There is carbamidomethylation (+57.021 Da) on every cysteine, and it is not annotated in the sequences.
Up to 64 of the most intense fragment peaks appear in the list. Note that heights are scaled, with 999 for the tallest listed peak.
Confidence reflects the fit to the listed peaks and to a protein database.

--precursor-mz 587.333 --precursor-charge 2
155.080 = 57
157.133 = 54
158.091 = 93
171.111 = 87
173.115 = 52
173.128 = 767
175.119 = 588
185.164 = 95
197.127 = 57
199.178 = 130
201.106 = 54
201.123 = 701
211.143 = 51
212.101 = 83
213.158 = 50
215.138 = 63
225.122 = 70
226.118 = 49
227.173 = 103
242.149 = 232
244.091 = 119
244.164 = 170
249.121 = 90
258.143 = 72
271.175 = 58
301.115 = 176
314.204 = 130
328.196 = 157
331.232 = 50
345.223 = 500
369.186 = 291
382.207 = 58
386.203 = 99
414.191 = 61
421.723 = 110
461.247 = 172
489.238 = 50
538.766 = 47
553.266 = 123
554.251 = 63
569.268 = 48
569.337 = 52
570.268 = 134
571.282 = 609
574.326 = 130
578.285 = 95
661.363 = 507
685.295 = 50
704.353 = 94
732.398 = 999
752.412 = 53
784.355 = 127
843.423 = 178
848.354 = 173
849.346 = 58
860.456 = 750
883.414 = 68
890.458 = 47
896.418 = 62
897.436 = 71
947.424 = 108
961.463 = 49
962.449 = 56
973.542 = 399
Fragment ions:
732.398 y7
173.128 a2
860.456 y8
201.123 b2
175.119 y1
661.363 y6
973.542 y9
242.149 int LQ
843.423 y8-NH3
461.247 y4
199.178 int LL-CO
574.326 y5
314.204 b3
421.723 y8-H2O++
227.173 int LL
386.203 int ASLN
158.091 y1-NH3
Top candidate: SLLQASLNATR, very high
Calculated mass: 1172.6513 Da | Explained intensity: 56% | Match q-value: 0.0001 | Observed mass: 1172.651 Da

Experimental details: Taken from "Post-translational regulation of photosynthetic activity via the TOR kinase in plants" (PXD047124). In terms of species, the sample is from Nicotiana benthamiana. Conditions of this sample: material: leaf; treatment: biotin labelling; extract: streptavidin enrichment of biotinylated proteins. Cleavage enzyme: trypsin. MS2 spectra: HCD, acquired on Q Exactive.